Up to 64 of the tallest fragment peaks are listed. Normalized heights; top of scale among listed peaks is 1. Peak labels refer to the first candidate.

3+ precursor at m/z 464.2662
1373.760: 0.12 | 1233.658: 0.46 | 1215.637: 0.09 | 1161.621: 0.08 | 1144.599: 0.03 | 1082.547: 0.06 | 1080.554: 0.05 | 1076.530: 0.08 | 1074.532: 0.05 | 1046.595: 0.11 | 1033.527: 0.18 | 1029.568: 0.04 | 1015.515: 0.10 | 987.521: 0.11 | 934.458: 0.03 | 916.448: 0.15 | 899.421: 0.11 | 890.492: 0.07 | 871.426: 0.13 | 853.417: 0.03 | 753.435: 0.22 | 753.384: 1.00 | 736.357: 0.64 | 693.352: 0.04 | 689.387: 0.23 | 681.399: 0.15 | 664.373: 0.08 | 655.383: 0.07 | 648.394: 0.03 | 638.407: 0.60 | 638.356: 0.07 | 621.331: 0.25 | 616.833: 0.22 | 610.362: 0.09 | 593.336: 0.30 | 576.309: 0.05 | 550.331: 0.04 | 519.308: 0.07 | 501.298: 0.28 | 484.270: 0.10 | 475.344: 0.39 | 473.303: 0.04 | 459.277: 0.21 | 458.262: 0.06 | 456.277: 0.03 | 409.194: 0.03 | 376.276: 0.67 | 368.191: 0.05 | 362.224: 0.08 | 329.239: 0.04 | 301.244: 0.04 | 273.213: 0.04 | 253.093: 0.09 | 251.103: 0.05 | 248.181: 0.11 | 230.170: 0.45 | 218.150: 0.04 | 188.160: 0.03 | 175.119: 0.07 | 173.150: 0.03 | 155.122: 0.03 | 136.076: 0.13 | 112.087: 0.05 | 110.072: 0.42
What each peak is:
m/z 110.072: Imm-H
m/z 112.087: Imm-R-NH3
m/z 136.076: Imm-Y
m/z 230.170: cleaved tag
m/z 253.093: int. HD
m/z 368.191: b4-H2O++
m/z 376.276: y1
m/z 409.194: int. RHD
m/z 458.262: precursor-H2O+++
m/z 473.303: a2
m/z 475.344: y2
m/z 484.270: b2-NH3
m/z 501.298: b2
m/z 610.362: a3
m/z 621.331: b3-NH3
m/z 638.356: b3
m/z 638.407: y3
m/z 736.357: b4-NH3
m/z 753.384: b4
m/z 753.435: y4
m/z 890.492: y5
m/z 899.421: b5-NH3
m/z 916.448: b5
m/z 987.521: a6
m/z 1015.515: b6
m/z 1029.568: y6-NH3
m/z 1046.595: y6
Match: (+229.16)-DRHDYVK(+229.16)
Match probability: 0.99
Theoretical neutral mass: 1389.7770 Da; Intensity explained: 65%; Neutral mass: 1389.777 Da; Residues whose order the peaks leave open: none

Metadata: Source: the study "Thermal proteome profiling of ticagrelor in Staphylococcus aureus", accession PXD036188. The specimen is from Staphylococcus aureus. Recorded for this sample: tmt mix: ticagrelor doses and temperatures (2D thermal proteome profiling). For digestion, trypsin was used. Acquired on Q Exactive.